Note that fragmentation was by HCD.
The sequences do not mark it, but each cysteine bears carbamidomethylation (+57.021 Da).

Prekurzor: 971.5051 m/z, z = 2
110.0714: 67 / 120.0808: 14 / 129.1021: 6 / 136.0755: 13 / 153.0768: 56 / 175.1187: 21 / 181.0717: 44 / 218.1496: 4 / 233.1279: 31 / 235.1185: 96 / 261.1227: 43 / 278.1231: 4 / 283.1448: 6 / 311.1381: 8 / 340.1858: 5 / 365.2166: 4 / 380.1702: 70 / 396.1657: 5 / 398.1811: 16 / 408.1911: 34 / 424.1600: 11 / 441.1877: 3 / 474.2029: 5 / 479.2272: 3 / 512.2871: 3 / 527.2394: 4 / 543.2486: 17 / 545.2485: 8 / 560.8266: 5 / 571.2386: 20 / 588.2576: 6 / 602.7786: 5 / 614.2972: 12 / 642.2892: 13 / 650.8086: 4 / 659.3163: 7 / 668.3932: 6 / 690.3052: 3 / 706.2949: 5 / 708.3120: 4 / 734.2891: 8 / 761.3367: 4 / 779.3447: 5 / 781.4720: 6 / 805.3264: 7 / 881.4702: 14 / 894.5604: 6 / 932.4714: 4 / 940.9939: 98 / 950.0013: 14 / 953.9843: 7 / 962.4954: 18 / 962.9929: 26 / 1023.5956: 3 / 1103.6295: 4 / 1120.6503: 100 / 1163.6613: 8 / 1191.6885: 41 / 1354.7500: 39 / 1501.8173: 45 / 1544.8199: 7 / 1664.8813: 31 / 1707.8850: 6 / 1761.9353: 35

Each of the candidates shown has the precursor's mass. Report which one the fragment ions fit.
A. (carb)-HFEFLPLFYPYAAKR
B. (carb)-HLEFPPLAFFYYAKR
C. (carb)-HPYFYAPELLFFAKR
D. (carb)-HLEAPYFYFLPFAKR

Answer C: (carb)-HPYFYAPELLFFAKR. Matching b and y ions: 4 for A, 4 for B, 17 for C and 4 for D.

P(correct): 0.99
Peak labels:
m/z 110.0714: immonium H
m/z 120.0808: immonium F
m/z 136.0755: immonium Y
m/z 153.0768: a1
m/z 175.1187: y1
m/z 181.0717: b1
m/z 233.1279: internal-PY-CO
m/z 261.1227: internal-PY
m/z 278.1231: b2
m/z 283.1448: internal-YF-CO
m/z 311.1381: internal-YF
m/z 340.1858: internal-PEL
m/z 408.1911: internal-PYF
m/z 441.1877: b3
m/z 474.2029: internal-YFY
m/z 479.2272: internal-FYAP
m/z 560.8266: y9++
m/z 588.2576: b4
m/z 642.2892: internal-PYFYA
m/z 668.3932: y5
m/z 781.4720: y6
m/z 881.4702: y14++
m/z 894.5604: y7
m/z 962.4954: parent-H2O++
m/z 962.9929: parent-NH3++
m/z 1023.5956: y8
m/z 1103.6295: y9-NH3
m/z 1120.6503: y9
m/z 1191.6885: y10
m/z 1354.7500: y11
m/z 1501.8173: y12
m/z 1664.8813: y13
m/z 1761.9353: y14